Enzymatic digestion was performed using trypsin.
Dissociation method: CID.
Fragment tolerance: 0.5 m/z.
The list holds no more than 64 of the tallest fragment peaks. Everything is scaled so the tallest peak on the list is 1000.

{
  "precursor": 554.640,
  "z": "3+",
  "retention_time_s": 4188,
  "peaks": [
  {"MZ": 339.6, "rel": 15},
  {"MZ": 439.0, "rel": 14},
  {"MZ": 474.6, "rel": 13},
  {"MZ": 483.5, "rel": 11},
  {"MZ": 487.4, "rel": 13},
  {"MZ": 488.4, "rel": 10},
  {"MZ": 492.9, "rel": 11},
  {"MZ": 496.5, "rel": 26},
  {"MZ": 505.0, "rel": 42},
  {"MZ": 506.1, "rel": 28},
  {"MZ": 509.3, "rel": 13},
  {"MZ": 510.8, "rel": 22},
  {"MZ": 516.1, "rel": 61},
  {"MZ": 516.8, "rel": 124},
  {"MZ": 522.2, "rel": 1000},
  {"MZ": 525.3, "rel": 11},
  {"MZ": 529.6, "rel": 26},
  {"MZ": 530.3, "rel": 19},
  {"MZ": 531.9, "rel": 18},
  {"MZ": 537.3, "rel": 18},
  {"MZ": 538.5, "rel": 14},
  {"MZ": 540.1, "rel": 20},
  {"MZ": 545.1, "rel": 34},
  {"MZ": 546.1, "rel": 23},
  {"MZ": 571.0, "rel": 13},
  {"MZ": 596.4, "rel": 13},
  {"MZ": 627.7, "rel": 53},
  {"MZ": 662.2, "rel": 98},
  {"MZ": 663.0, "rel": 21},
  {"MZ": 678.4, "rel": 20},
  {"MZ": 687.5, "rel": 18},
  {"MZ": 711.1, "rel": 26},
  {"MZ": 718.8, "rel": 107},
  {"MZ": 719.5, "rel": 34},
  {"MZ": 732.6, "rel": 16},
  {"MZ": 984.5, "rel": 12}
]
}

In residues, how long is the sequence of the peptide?
It has 14 residues.

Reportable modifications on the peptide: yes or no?
Yes. On the peptide: phosphorylation on S3.

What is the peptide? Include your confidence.
KLS[Phospho]LRPTVAELQAR
Est. probability: 99%

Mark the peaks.
522.2 (precursor-H3PO4^3) | 718.8 (y13-H3PO4^2) | 662.2 (y12-H3PO4^2) | 627.7 (y11^2) | 711.1 (y12^2) | 678.4 (b5)

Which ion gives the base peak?
m/z: 522.2 | Ion: precursor-H3PO4^3 | Description: the whole peptide after loss of phosphoric acid

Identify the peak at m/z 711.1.
m/z 711.1 is due to y12^2, that is, the last 12 residues (SLRPTVAELQAR), charge 2+.

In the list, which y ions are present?
y11 and y12.